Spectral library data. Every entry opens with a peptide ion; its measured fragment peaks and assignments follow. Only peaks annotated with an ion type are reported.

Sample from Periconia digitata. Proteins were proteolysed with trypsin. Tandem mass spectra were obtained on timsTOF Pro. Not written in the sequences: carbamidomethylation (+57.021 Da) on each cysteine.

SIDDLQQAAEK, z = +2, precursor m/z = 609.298
276.152   0.01 <y2>, 316.147   0.04 <b3>, 347.187   0.02 <y3>, 413.168   0.02 <b4-H2O>, 418.227   0.10 <y4>, 431.173   0.08 <b4>
472.199   0.02 <int(DDLQ)>, 516.262   0.04 <a5>, 526.247   0.03 <b5-H2O>, 529.254   0.03 <y5-NH3>, 544.257   0.04 <b5>, 546.281   0.12 <y5>
656.333   0.02 <y6-H2O>, 657.314   0.06 <y6-NH3>, 672.314   0.01 <b6>, 674.341   0.27 <y6>, 770.397   0.02 <y7-NH3>, 787.423   0.20 <y7>
800.371   0.02 <b7>, 854.379   0.02 <b8-NH3>, 885.431   0.03 <y8-NH3>, 902.453   0.26 <y8>, 942.446   0.01 <b9>, 999.470   0.03 <y9-H2O>
1000.454   0.08 <y9-NH3>, 1017.478   1.00 <y9>, 1071.492   0.01 <b10>, 1217.592   0.11 <prec>
Est. probability: 99%

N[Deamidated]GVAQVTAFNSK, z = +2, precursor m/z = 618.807
262.115   0.02 <int(FN)>, 272.118   0.21 <b3>, 325.169   0.07 <y6-H2O(2+)>, 343.159   0.12 <b4>, 348.185   0.09 <y3>, 447.734   0.02 <y8(2+)>
453.203   0.04 <b5-H2O>, 471.215   0.16 <b5>, 495.254   0.17 <y4>, 566.292   0.20 <y5>, 570.284   0.16 <b6>, 609.801   0.18 <prec-H2O(2+)>
649.325   0.02 <y6-H2O>, 667.336   0.91 <y6>, 671.332   0.03 <b7>, 742.373   0.03 <b8>, 766.409   1.00 <y7>, 877.432   0.09 <y8-NH3>
894.469   0.80 <y8>, 948.470   0.05 <y9-NH3>, 965.501   1.00 <y9>
Est. probability: 98%